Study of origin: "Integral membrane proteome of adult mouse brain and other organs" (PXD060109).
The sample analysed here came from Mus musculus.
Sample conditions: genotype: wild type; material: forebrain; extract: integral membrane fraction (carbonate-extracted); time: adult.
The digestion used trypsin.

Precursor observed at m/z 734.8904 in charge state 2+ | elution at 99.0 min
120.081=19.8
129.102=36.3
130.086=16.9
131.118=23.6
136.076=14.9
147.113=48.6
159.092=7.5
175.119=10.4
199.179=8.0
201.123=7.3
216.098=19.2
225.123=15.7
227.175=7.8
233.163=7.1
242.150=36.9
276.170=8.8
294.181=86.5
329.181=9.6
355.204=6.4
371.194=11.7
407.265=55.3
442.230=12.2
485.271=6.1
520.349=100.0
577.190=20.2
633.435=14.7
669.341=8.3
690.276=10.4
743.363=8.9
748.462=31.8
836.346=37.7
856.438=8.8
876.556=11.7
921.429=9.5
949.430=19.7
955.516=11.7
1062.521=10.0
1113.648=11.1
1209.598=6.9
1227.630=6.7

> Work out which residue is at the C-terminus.
Lysine (K)

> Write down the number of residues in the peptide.
The peptide has 12 residues.

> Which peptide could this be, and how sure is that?
1. LQEAC[Trioxidation]KDILLFK	fairly confident

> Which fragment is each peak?
147.113: y1, 294.181: y2, 407.265: y3, 520.349: y4, 633.435: y5, 748.462: y6, 876.556: y7, 1227.630: y10, 242.150: b2, 371.194: b3, 442.230: b4, 836.346: b7, 949.430: b8, 1062.521: b9, 129.102: y1-H2O, 130.086: y1-NH3, 276.170: y2-H2O, 669.341: y11-H2O²⁺, 225.123: b2-NH3, 921.429: a8, 199.179: internal-IL-CO, 227.175: internal-IL, 120.081: immonium F